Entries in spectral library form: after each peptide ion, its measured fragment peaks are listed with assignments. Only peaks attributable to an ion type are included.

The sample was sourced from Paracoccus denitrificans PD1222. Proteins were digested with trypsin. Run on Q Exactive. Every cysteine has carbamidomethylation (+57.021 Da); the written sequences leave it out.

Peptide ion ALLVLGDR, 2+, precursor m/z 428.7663
72.082:28 imm. V
86.097:100 imm. L/I
157.134:42 a2+
175.119:17 y1+
185.129:34 b2+
185.165:15 int LV-CO
213.160:6 int LV
298.212:12 b3+
347.167:12 y3+
460.252:27 y4+
559.320:23 y5+
672.405:25 y6+
How sure: 99%

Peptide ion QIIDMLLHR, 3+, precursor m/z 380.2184
84.045:4 imm. Q-NH3
86.097:100 imm. L/I
104.053:15 imm. M
110.071:4 imm. H
175.119:17 y1+
201.123:6 int ID-CO
214.155:4 a2+
219.081:10 int DM-CO
224.140:4 b2-H2O+
225.124:2 b2-NH3+
229.118:9 int ID
247.076:8 int DM
251.151:3 int LH
312.178:22 y2+
392.711:2 y6++
425.262:33 y3+
452.252:22 b4-H2O+
538.344:13 y4+
583.291:11 b5-H2O+
669.387:7 y5+
784.414:8 y6+
How sure: 99%

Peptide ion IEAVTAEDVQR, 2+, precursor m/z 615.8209
86.097:94 imm. L/I
102.055:5 imm. E
143.118:13 int AV-CO
171.113:7 int AV
173.092:6 int TA
175.119:33 y1+
201.087:8 int EA
215.139:62 a2+
243.134:100 b2+
272.161:6 int AVT
286.151:5 y2-NH3+
314.171:65 b3+
402.248:14 y3+
517.272:10 y4+
646.315:18 y5+
717.354:29 y6+
818.400:77 y7+
917.469:21 y8+
988.506:53 y9+
1117.549:10 y10+
How sure: 99%

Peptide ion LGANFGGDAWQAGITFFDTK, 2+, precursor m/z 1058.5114
147.113:12 y1+
171.113:31 b2+
186.088:15 int AN
234.124:13 int NF-CO
242.151:20 b3+
243.109:25 int GAN
248.161:74 y2+
262.119:13 int NF
339.167:16 b4-NH3+
356.192:35 b4+
363.188:50 y3+
390.177:19 int GANF
475.266:20 a5+
486.235:22 b5-NH3+
503.262:22 b5+
510.255:51 y4+
657.326:49 y5+
715.306:13 b8-NH3+
758.372:100 y6+
786.347:17 b9-NH3+
871.457:15 y7+
928.479:70 y8+
989.457:11 b10+
999.517:74 y9+
1110.549:32 y10-NH3+
1127.574:42 y10+
1313.651:45 y11+
1384.696:30 y12+
1556.742:21 y14+
1613.763:57 y15+
1760.827:17 y16+
How sure: 99%